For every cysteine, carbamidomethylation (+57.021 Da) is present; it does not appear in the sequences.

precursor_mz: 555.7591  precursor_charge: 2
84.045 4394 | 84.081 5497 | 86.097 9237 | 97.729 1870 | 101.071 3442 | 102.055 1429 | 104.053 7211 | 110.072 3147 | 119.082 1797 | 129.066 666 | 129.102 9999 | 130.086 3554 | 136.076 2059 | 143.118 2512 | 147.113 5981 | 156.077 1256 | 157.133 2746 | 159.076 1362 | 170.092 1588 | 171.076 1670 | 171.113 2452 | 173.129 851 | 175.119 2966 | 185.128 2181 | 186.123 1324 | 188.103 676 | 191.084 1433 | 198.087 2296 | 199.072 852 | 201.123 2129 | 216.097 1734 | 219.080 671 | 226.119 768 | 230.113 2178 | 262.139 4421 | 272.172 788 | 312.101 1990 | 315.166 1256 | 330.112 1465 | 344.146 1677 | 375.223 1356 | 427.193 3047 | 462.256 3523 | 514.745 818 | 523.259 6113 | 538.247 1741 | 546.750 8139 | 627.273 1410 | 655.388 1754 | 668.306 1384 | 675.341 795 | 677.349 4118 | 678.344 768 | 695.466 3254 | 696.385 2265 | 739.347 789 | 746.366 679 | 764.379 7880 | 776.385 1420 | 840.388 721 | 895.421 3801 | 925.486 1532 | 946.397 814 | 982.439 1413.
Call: QSMSSQSLDK (confidence 0.99)
Modified residues: none
Elemental formula: C43H75N13O19S
Theoretical neutral mass: 1109.5023 Da
Intensity explained: 59%
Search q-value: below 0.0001
Organism: Mus musculus
Observed mass: 1109.504 Da
Peaks accounted for: y1 at 147.113, y2 at 262.139, y3 at 375.223, y4 at 462.256, y6 at 677.349, y7 at 764.379, y8 at 895.421, y9 at 982.439, b2 at 216.097, y1-H2O at 129.102, y1-NH3 at 130.086, y7-H2O at 746.366, b2-H2O at 198.087, b2-NH3 at 199.072, b3-NH3 at 330.112, b9-H2O at 946.397, a1 at 101.071, a2 at 188.103, parent-H2O^2 at 546.750, internal SL-CO at 173.129, internal SM-CO at 191.084, internal SL at 201.123, internal SM at 219.080, imm Q-NH3 at 84.045, imm K-NH3 at 84.081, imm L/I at 86.097, imm M at 104.053

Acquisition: The sample comes from Mus musculus. Whole brain lysed in RIPA, reduced, alkylated, chloroform/methanol precipitated, LysC/trypsin digested, C18 desalted; nanoLC (nanoACQUITY C18, 180 min gradient) on Q Exactive Plus, data-dependent top-20 HCD, label-free quantification. The sample: material: whole brain; genotype: microglia-specific Grb2 knockout (Cx3cr1-Cre Grb2 fl/fl); health: hydrocephalus. Peptides were generated by digestion with trypsin. MS2 spectra: HCD, acquired on Q Exactive Plus.